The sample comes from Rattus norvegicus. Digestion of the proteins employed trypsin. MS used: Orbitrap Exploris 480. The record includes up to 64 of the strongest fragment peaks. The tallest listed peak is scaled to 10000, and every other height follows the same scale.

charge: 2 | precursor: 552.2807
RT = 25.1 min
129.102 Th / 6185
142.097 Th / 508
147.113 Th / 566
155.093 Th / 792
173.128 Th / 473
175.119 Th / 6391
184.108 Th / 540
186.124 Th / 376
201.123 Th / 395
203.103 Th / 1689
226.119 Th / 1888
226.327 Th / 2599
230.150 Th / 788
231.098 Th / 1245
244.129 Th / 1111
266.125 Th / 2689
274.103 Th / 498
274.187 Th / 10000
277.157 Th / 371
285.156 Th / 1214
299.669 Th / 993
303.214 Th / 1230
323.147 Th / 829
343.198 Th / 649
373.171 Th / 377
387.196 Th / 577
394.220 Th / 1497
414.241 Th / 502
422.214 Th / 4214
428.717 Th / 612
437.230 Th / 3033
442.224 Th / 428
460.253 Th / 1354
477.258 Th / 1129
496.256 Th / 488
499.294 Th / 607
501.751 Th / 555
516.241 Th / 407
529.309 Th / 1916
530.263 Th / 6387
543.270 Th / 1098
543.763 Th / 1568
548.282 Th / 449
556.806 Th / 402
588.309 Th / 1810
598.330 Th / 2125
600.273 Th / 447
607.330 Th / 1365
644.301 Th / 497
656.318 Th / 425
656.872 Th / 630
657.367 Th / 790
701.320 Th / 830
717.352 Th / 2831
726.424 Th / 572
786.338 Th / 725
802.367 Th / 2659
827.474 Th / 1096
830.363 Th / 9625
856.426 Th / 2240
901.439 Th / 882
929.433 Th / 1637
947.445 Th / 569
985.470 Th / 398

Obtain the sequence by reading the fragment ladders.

With a charge of 2+, the precursor at m/z 552.2807 amounts to 1102.547 Da as a neutral molecule.

y ladder, read from the C-terminal end, beginning with water plus a proton (19.018):
y1 175.119: +156.101 = R
y2 274.187: +99.068 = V
y(n) 460.253: +186.066 = perhaps W, or A + D, or E + G (order unknown)
y(n) 588.309: +128.056 = Q
y(n) 717.352: +129.043 = E
The last y ion falls 386.20 short of MH+, which corresponds to an unread stretch

b series read N-terminus first; origin at a proton (1.007):
b2 231.098: +230.091 = perhaps E + T, or M + V (order unknown)
b3 387.196: +156.098 = R
b4 516.241: +129.045 = E
b5 644.301: +128.060 = Q
b6 701.320: +57.019 = G
b7 830.363: +129.043 = E
b8 929.433: +99.070 = V
How far from the last b ion to MH+ minus water? 156.11 = R

These steps get as far as [230.091 Da]REQGEVR, leaving the gaps open.

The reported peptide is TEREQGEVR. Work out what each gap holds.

TE accounts for the 230.091 gap (calc. 230.090).
Whole peptide: calculated 1102.537 Da, measured 1102.547.

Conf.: highly likely
Fragment matches:
  175.119 y1
  274.187 y2
  460.253 y4
  588.309 y5
  717.352 y6
  437.230 y7++
  501.751 y8++
  231.098 b2
  387.196 b3
  516.241 b4
  644.301 b5
  701.320 b6
  830.363 b7
  929.433 b8
  856.426 y7-NH3
  428.717 y7-NH3++
  985.470 y8-NH3
  203.103 a2
  802.367 a7
  901.439 a8
  543.270 precursor-H2O++
  543.763 precursor-NH3++